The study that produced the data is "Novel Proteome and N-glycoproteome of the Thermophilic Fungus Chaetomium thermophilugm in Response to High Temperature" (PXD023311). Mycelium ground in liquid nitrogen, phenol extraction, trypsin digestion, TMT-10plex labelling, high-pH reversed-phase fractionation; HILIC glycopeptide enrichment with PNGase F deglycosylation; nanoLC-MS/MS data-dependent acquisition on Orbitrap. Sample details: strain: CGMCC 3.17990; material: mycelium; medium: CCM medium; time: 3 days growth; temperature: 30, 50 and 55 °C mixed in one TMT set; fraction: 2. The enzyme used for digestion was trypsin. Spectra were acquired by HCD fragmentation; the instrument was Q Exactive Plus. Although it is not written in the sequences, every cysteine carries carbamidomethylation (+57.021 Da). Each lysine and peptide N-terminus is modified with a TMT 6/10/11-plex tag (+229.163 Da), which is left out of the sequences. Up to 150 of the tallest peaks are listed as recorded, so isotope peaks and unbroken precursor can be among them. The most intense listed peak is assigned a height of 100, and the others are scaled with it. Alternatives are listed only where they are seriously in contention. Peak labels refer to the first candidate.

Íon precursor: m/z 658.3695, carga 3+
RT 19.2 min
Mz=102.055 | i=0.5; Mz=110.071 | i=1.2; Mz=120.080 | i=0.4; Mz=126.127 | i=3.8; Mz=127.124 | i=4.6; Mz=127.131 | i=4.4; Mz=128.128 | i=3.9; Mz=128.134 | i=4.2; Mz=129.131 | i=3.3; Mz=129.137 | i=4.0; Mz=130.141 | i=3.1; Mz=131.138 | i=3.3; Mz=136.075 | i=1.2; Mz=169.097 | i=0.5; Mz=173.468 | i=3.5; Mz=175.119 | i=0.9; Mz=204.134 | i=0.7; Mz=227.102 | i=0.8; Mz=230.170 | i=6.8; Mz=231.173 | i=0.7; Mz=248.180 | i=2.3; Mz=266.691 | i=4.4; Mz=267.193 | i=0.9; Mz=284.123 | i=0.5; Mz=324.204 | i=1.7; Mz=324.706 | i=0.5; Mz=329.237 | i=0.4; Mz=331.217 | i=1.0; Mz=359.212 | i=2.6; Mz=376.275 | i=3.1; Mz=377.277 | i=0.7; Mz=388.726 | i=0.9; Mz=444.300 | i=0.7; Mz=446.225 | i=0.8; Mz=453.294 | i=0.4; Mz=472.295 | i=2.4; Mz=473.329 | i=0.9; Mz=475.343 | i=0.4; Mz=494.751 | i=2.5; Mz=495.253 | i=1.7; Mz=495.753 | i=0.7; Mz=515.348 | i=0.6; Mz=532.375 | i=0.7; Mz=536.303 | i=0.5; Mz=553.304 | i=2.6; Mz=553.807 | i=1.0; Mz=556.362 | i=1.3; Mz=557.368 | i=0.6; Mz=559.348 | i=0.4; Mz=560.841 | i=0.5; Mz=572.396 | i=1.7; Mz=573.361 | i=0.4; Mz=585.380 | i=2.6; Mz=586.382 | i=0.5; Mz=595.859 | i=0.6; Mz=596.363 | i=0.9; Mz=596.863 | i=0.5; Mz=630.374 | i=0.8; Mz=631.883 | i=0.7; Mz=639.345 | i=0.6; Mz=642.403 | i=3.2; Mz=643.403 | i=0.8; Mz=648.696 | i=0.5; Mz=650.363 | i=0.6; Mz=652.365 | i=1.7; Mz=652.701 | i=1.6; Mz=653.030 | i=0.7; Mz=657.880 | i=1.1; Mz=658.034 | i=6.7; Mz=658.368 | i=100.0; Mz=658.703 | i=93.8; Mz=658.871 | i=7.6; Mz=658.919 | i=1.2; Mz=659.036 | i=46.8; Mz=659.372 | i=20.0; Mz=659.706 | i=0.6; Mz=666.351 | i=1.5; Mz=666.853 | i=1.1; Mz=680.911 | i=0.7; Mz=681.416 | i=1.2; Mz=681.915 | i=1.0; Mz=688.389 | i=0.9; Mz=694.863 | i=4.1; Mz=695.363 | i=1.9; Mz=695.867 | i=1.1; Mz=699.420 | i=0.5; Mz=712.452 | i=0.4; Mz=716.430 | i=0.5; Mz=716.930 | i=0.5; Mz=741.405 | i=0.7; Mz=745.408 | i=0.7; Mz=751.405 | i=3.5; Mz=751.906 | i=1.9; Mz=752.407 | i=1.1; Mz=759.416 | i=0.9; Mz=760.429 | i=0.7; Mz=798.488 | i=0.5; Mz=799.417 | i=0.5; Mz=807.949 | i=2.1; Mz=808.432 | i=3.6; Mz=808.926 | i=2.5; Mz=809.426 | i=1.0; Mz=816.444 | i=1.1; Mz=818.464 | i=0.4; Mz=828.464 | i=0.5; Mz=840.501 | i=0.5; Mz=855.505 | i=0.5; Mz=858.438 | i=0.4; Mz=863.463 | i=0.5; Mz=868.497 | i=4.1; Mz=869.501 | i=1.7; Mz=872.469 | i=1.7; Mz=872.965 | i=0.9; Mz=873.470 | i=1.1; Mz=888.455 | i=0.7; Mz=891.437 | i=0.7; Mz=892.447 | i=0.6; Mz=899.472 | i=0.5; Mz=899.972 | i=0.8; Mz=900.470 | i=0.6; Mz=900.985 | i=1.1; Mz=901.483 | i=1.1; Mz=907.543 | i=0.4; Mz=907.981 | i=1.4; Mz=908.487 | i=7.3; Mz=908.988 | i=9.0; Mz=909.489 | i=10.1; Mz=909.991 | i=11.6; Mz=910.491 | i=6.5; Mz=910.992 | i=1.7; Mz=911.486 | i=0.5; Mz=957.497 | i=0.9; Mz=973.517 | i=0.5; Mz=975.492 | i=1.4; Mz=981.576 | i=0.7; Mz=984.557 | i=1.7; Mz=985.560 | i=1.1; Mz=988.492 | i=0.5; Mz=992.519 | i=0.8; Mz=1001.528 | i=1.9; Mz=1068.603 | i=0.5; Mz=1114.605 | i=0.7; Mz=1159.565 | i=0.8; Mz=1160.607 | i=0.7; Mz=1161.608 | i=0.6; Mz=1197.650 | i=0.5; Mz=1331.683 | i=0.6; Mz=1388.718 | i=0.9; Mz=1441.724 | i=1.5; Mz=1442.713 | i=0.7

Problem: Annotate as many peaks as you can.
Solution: y1 (376.275), y2 (532.375), y2²⁺ (266.691), y3²⁺ (324.204), y4²⁺ (388.726), y6 (992.519), y7²⁺ (553.304), y9²⁺ (666.351), y10 (1388.718), y10²⁺ (694.863), y11²⁺ (751.405), y12²⁺ (807.949), b1 (359.212), b2 (472.295), b3 (585.380), b4 (642.403), b6 (868.497), b7 (981.576), b8 (1068.603), b9 (1197.650), b11 (1441.724), b12²⁺ (799.417), y2-NH3 (515.348), y3-NH3 (630.374), y4-NH3 (759.416), y5-NH3 (888.455), y6-NH3 (975.492), a1 (331.217), a2 (444.300), a6 (840.501), prec-H2O³⁺ (652.365), prec³⁺ (658.368), internal-GPE (284.123), immonium E (102.055), intact tag (230.170), tag reporter (126.127), tag reporter (127.124), tag reporter (127.131), tag reporter (128.128), tag reporter (128.134), tag reporter (129.131), tag reporter (129.137), tag reporter (130.141), tag reporter (131.138), intact tag isotope (231.173), y2²⁺ isotope (267.193), y3²⁺ isotope (324.706), y1 isotope (377.277), y7²⁺ isotope (553.807), b3 isotope (586.382), b4 isotope (643.403), prec-H2O³⁺ isotope (652.701), prec-H2O³⁺ 2nd isotope (653.030), prec³⁺ isotope (658.703), prec³⁺ 2nd isotope (659.036), prec³⁺ 3rd isotope (659.372), y9²⁺ isotope (666.853), y10²⁺ isotope (695.363), y10²⁺ 2nd isotope (695.867), y11²⁺ isotope (751.906), y11²⁺ 2nd isotope (752.407), b6 isotope (869.501)

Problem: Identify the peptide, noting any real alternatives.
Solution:
* EILGPEISEEDRK, probability 99%